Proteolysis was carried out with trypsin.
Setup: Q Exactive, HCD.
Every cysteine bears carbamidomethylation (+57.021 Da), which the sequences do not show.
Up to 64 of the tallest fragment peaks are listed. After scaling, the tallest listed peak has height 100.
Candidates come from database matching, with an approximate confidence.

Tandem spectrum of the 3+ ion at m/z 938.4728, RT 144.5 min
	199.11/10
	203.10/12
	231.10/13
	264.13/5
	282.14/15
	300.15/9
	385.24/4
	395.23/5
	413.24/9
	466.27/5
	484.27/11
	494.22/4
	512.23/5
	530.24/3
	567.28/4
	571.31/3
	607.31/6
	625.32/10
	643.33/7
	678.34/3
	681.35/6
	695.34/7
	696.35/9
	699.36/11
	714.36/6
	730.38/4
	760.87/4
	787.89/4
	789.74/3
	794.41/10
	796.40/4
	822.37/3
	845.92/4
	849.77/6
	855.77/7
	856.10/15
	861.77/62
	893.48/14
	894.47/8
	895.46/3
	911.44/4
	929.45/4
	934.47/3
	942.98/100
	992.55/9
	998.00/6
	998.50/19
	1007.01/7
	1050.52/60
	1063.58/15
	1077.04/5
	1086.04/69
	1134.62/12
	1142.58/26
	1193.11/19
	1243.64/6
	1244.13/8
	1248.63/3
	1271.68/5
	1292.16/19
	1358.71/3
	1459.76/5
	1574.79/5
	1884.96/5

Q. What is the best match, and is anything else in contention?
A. TEPTTLASQPNVDTSHAAVVVQQTYR [99%]

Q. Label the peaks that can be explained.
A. 199.11 = int. PT | 203.10 = a(2) | 231.10 = b(2) | 300.15 = a(3) | 413.24 = int. PTTL | 484.27 = int. PTTLA | 512.23 = b(5)-H2O | 530.24 = b(5) | 567.28 = y(4) | 571.31 = int. PTTLAS | 625.32 = b(6)-H2O | 643.33 = b(6) | 695.34 = y(5) | 696.35 = b(7)-H2O | 714.36 = b(7) | 730.38 = y(13)(2+) | 787.89 = y(14)(2+) | 794.41 = y(6) | 861.77 = y(24)(3+) | 893.48 = y(7) | 929.45 = b(9) | 934.47 = y(17)-NH3(2+) | 942.98 = y(17)(2+) | 992.55 = y(8) | 998.00 = y(18)-H2O(2+) | 998.50 = y(18)-NH3(2+) | 1007.01 = y(18)(2+) | 1050.52 = y(19)(2+) | 1063.58 = y(9) | 1077.04 = y(20)-H2O(2+) | 1086.04 = y(20)(2+) | 1134.62 = y(10) | 1142.58 = y(21)(2+) | 1193.11 = y(22)(2+) | 1243.64 = y(23)(2+) | 1271.68 = y(11) | 1292.16 = y(24)(2+) | 1358.71 = y(12) | 1459.76 = y(13) | 1574.79 = y(14) | 1884.96 = y(17)